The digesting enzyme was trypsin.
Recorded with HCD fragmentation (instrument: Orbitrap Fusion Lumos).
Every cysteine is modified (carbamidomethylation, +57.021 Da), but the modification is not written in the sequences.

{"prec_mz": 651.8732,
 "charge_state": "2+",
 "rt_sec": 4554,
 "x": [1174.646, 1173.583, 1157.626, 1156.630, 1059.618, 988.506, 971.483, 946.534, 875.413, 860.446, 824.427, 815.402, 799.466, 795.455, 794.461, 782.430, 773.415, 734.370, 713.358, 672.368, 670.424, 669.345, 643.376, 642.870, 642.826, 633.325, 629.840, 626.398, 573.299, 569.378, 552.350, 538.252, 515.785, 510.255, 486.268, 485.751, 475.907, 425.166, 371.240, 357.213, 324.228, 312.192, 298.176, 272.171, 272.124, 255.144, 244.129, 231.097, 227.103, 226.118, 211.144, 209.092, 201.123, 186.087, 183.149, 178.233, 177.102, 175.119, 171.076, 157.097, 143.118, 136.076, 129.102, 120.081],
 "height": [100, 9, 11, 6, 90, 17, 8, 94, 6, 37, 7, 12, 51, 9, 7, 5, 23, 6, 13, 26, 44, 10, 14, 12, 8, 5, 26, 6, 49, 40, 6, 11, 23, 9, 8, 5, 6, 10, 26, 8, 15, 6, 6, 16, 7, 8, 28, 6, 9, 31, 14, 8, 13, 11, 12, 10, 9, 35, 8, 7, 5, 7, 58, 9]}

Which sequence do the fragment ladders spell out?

With m/z 651.8732 and charge 2+, the precursor has a neutral mass of 1301.732 Da.

y series, reading in from the C-terminus, initial value water plus a proton (19.018):
y1 175.119: +156.101 = R
y? 569.378: +394.259 = an unresolved gap
y? 670.424: +101.046 = T
y? 799.466: +129.042 = E
y? 946.534: +147.068 = F
y? 1059.618: +113.084 = L/I
y? 1174.646: +115.028 = tentatively D
Remainder from the last y ion to MH+: 128.09 = K

Take a proton (1.007) as the start and read the b series from the N-terminus:
b2 244.129: +243.122 = a gap that may be D + K, or R + S (this step gives no order)
b3 357.213: +113.084 = L/I
b5 633.325: +276.112 = a gap that may be E + F (this step gives no order)
b6 734.370: +101.045 = T

That gives K[115.028 Da]LFET[394.259 Da]R; these steps do not settle the rest. L is written for L/I.

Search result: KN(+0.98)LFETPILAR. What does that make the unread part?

115.028 = N(+0.98) (calculated 115.027)
394.259 = PILA (calculated 394.258)
Whole peptide: calculated 1301.734 Da, measured 1301.732.

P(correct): 99%
Peak labels:
- 1174.646: y10
- 946.534: y8
- 1059.618: y9
- 799.466: y7
- 670.424: y6
- 569.378: y5
- 175.119: y1
- 226.118: b2-H2O
- 244.129: b2
- 324.228: internal-PIL
- 643.376: prec-H2O 2+ isotope
- 211.144: internal-PI
- 642.870: prec-H2O 2+
- 183.149: internal-PI-CO
- 1157.626: y10-NH3
- 227.103: b2-NH3
- 120.081: F immonium
- 357.213: b3
- 486.268: b4-H2O
- 552.350: y5-NH3
- 231.097: internal-ET
- 312.192: internal-TPI
- 734.370: b6
- 1156.630: y10-H2O
- 633.325: b5